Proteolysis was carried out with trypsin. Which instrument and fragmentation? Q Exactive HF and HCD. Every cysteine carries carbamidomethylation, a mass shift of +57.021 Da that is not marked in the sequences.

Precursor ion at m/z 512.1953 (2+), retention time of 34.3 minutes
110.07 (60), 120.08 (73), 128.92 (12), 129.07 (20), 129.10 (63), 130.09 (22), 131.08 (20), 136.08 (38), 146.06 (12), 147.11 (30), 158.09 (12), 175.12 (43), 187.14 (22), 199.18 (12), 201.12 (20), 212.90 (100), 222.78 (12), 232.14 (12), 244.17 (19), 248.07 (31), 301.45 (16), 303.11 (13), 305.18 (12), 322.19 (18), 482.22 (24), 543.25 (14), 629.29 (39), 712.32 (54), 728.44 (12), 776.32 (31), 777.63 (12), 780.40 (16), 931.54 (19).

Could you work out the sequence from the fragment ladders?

The precursor, m/z 512.1953 with charge state 2+, has neutral mass 1022.376 Da.

The y series goes from the C-terminus, and its starting value is water plus a proton (19.018):
y1 175.12: +156.10 = R
y2 322.19: +147.07 = F
y3 482.22: +160.03 = C(+57.02)
y4 629.29: +147.07 = F
y5 776.32: +147.03 = M(+15.99)
Spacing between the final y ion and MH+: 247.06 = possibly C(+57.02) + S

Partial sequence: <gap 247.06>M[Oxidation]FCFR.

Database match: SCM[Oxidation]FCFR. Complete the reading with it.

The gap of 247.06 is SC[Carbamidomethyl], calculated 247.063.
Total: 1022.377 Da calculated, 1022.376 Da from the precursor.

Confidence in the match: 99%
Fragment assignments:
120.08 → F immonium
712.32 → y5-CH4SO
175.12 → y1
629.29 → y4
248.07 → b2
776.32 → y5
482.22 → y3
322.19 → y2
158.09 → y1-NH3